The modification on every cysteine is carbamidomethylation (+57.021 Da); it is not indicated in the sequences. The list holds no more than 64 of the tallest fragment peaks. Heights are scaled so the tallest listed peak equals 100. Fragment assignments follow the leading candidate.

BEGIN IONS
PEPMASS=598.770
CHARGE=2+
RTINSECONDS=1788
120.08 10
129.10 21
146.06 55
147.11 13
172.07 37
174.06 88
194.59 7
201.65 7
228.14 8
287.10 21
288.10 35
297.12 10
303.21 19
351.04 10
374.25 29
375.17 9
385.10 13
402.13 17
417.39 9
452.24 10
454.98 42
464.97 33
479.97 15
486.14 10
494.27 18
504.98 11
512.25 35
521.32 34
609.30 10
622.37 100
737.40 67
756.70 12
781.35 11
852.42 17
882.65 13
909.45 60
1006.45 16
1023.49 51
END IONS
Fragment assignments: 303.21 is y2 +KR; 374.25 is y3 +A; 521.32 is y4 +F; 622.37 is y5 +T; 737.40 is y6 +D; 852.42 is y7 +D; 909.45 is y8 +G; 1023.49 is y9 +N; 512.25 is y9^2; 174.06 is b1 +(ac)-M; 288.10 is b2 +N; 1006.45 is y9-NH3; 146.06 is a1; 172.07 is internal-NG; 287.10 is internal-NGD; 402.13 is internal-NGDD; 120.08 is immonium F
Suggested sequence: (ac)-MNGDDTFAKR [99%]
Chemical formula: C49H77N15O18S; Calculated mass: 1195.5292 Da; Share of listed intensity explained: 70%; Bonds covered: 8 of 9; Protein match: Protein SSX1 (SSX1, Q16384); Position in protein: 1-10; Organism: Homo sapiens; Residues the ladder does not order: K9-R10

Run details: The biological source of the sample is Homo sapiens. Peptides were generated by digestion with trypsin. Fragmented by HCD.